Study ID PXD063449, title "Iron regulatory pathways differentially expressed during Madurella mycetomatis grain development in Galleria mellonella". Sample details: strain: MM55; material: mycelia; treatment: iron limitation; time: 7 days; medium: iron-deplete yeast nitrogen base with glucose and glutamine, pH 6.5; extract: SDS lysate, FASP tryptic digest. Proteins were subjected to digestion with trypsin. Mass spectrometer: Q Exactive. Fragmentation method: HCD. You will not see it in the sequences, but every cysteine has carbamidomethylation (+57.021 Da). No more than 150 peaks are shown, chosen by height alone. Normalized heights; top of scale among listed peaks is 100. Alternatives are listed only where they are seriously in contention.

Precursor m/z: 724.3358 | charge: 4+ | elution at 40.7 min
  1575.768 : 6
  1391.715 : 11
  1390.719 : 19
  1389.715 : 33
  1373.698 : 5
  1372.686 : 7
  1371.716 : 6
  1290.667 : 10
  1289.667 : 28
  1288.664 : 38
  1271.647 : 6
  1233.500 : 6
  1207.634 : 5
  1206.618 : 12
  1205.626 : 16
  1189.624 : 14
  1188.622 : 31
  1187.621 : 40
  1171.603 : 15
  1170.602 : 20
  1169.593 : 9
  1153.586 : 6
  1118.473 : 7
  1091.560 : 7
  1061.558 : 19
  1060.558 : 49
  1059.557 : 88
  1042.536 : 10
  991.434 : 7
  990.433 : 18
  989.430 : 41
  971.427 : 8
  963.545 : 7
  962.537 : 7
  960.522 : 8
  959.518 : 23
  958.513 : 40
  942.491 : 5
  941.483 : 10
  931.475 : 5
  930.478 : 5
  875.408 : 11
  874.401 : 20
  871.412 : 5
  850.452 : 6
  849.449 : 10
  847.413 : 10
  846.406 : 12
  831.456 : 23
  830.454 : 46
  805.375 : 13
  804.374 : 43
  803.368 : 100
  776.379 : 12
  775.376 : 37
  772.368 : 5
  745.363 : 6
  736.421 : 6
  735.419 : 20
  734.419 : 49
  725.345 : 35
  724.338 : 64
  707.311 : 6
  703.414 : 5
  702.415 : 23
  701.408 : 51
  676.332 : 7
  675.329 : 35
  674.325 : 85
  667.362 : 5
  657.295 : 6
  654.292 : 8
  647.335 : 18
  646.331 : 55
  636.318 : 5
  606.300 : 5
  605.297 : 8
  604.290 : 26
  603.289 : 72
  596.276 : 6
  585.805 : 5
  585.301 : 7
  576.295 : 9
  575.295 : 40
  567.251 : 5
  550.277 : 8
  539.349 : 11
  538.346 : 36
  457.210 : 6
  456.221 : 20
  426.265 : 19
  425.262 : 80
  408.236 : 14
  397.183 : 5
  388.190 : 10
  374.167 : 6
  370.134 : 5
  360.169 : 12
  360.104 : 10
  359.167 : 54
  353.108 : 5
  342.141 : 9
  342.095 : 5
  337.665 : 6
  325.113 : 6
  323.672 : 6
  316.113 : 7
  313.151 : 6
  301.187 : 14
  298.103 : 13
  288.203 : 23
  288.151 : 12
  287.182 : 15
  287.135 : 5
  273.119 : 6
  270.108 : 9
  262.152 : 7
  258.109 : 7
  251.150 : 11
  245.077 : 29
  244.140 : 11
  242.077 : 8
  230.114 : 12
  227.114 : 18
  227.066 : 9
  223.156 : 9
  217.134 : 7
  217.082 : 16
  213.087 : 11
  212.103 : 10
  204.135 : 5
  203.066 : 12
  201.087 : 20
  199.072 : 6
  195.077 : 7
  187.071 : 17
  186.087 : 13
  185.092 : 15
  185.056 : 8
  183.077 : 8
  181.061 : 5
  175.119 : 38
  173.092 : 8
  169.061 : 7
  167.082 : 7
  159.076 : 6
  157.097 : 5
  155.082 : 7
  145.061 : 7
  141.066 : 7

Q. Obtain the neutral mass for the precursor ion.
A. From (m/z − 1.00728) × 4 we get 2893.314 Da.

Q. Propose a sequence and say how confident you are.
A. SRDPFAEADEDSGQTTQTQEYIHIR (98%)

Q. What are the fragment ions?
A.
ion	m/z
internal SG	145.061
internal AD-CO	159.076
internal AE-CO	173.092
y1	175.119
internal AE-H2O	183.077
internal DS-H2O	185.056
internal DP-CO	185.092
internal GQ	186.087
internal AD	187.071
internal AE	201.087
internal DS	203.066
internal QT-H2O	212.103
internal DP	213.087
internal DE-CO	217.082
internal IH-CO	223.156
internal DE-H2O	227.066
b2-NH3	227.114
internal QT	230.114
b2	244.140
internal DE	245.077
internal IH	251.150
internal QE	258.109
internal SGQ	273.119
internal GQT	287.135
y2	288.203
internal EAD-H2O	298.103
internal EAD	316.113
b6^2+	337.665
internal DED-H2O	342.095
b3-NH3	342.141
b3	359.167
internal DED	360.104
b3 isotope	360.169
internal SGQT	374.167
y3-NH3	408.236
y3	425.262
y3 isotope	426.265
b4	456.221
y4	538.346
y4 isotope	539.349
a5	575.295
a5 isotope	576.295
y9-H2O^2+	585.301
y9-H2O^2+ isotope	585.805
b5	603.289
b5 isotope	604.290
b5 2nd isotope	605.297
b5 3rd isotope	606.300
y10-NH3^2+	636.318
a6	646.331
a6 isotope	647.335
b6-NH3	657.295
b6	674.325
b6 isotope	675.329
b6 2nd isotope	676.332
y5	701.408
y5 isotope	702.415
y5 2nd isotope	703.414
precursor^4+	724.338
a7	775.376
a7 isotope	776.379
b7	803.368
b7 isotope	804.374
b7 2nd isotope	805.375
y6	830.454
y6 isotope	831.456
a8	846.406
a8 isotope	847.413
b8	874.401
b8 isotope	875.408
y7-NH3	941.483
y7-NH3 isotope	942.491
y7	958.513
y7 isotope	959.518
y7 2nd isotope	960.522
b9-H2O	971.427
b9	989.430
b9 isotope	990.433
b9 2nd isotope	991.434
y8-NH3	1042.536
y8	1059.557
y8 isotope	1060.558
y8 2nd isotope	1061.558
b10	1118.473
y9	1187.621
y9 isotope	1188.622
y9 2nd isotope	1189.624
b11	1233.500
y10-NH3	1271.647
y10	1288.664
y10 isotope	1289.667
y10 2nd isotope	1290.667
y11-NH3	1372.686
y11-NH3 isotope	1373.698
y11	1389.715
y11 isotope	1390.719
y11 2nd isotope	1391.715

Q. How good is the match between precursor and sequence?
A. Since the calculated m/z is 724.3351, the error works out to +0.9 ppm.

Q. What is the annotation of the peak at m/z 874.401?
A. mz=874.401; ion=b8; description=the first 8 residues (SRDPFAEA), charge 1+

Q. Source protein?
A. Eukaryotic translation initiation factor eIF-1 (MMYC01_200812, A0A175WGC2), residues 12 to 36.

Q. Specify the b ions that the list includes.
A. b2, b3, b4, b5, b6, b7, b8, b9, b10 and b11.